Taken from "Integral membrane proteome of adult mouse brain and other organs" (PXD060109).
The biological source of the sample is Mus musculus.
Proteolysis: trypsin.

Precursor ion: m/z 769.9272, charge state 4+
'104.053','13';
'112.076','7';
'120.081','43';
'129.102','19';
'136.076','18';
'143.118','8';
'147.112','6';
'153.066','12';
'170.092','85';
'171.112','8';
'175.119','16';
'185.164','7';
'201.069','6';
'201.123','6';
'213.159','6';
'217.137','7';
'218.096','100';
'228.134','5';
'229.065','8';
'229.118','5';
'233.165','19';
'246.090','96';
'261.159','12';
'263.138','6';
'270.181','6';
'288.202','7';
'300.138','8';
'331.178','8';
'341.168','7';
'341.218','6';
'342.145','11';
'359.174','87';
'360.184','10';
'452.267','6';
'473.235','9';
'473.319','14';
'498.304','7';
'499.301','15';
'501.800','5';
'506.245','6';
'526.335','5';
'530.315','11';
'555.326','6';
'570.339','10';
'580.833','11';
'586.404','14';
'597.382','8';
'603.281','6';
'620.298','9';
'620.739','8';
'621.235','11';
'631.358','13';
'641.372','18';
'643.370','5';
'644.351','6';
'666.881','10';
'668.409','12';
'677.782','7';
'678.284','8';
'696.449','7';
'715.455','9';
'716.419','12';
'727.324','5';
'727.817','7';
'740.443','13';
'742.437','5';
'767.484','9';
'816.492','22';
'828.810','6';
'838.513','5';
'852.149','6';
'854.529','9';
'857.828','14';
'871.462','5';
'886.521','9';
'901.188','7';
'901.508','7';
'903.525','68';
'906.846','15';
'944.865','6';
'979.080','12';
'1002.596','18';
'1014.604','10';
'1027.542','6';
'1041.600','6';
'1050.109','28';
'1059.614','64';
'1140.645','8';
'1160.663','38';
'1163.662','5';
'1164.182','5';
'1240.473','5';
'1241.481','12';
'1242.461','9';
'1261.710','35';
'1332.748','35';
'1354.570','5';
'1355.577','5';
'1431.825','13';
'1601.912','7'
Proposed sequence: NMLFSGTNIAAGKAVGIVATTGVSTEIGKIR
Reliability: secure
Mods: none; Monoisotopic mass: 3075.6751 Da; Share of listed intensity explained: 67%; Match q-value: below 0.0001; Protein match: Sarcoplasmic/endoplasmic reticulum calcium ATPase 1 (Atp2a1, Q8R429); Protein positions: 206-236; Taxon: Mus musculus; Observed mass: 3075.680 Da; Residues the ladder does not order: N1-M2, G6-T7, N8-I9, G12-K13, A14-V15, G16-I17, G28-K29
Labelled peaks: 104.053 is imm(M) | 120.081 is imm(F) | 143.118 is int(AV-CO) | 171.112 is int(AV) | 175.119 is y1 | 185.164 is int(IV-CO) | 213.159 is int(IV) | 218.096 is a2 | 228.134 is int(NI) | 229.065 is b2-NH3 | 233.165 is int(LF-CO) | 246.090 is b2 | 261.159 is int(LF) | 270.181 is int(VGI) | 288.202 is y2 | 331.178 is a3 | 341.168 is b3-H2O | 341.218 is int(AVGI) | 342.145 is b3-NH3 | 359.174 is b3 | 452.267 is y8++ | 473.319 is y4 | 501.800 is y9++ | 506.245 is b4 | 530.315 is y10++ | 580.833 is y11++ | 586.404 is y5 | 631.358 is y12++ | 666.881 is y13++ | 715.455 is y6 | 716.419 is y14++ | 816.492 is y7 | 828.810 is y26+++ | 857.828 is y27+++ | 886.521 is y18++ | 903.525 is y8 | 906.846 is y28+++ | 979.080 is y20++ | 1002.596 is y9 | 1014.604 is y21++ | 1041.600 is y10-H2O | 1050.109 is y22++ | 1059.614 is y10 | 1160.663 is y11 | 1163.662 is y24++ | 1261.710 is y12 | 1332.748 is y13 | 1431.825 is y14 | 1601.912 is y16